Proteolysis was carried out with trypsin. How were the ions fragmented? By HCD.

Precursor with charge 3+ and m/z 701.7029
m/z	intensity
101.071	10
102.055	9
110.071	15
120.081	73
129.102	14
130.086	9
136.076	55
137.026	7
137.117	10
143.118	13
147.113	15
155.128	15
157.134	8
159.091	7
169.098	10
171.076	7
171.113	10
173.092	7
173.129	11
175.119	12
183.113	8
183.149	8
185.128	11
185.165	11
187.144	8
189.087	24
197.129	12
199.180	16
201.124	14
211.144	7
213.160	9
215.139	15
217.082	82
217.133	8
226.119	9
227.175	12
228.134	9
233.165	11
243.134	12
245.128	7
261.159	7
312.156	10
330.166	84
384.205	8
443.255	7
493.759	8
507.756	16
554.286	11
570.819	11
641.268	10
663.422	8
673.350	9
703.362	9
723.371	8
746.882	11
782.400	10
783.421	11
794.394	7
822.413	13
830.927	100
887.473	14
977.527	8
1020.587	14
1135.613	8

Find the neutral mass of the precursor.
The expression (m/z − 1.00728) × 3 evaluates to 2102.087 Da.

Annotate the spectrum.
[(830.927, "y(14)^2+"), (330.166, "b(3)"), (217.082, "b(2)"), (136.076, "imm. Y"), (189.087, "a(2)"), (199.180, "internal LL-CO"), (215.139, "internal EL-CO"), (1020.587, "y(8)"), (887.473, "y(15)^2+"), (822.413, "y(14)-NH3^2+"), (175.119, "y(1)"), (243.134, "internal EL"), (227.175, "internal LL"), (746.882, "y(12)^2+"), (185.165, "internal VL-CO"), (312.156, "b(3)-H2O"), (169.098, "internal PA"), (641.268, "internal PAGWNN[Deamidated]"), (782.400, "y(13)^2+"), (102.055, "imm. E"), (213.160, "internal VL"), (226.119, "internal PAG"), (663.422, "y(5)"), (1135.613, "y(9)"), (183.149, "internal LP-CO"), (159.091, "imm. W"), (443.255, "b(4)"), (211.144, "internal LP")]

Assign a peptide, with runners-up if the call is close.
- SELLPAGWNN[Deamidated]NKDLYVLR (90%)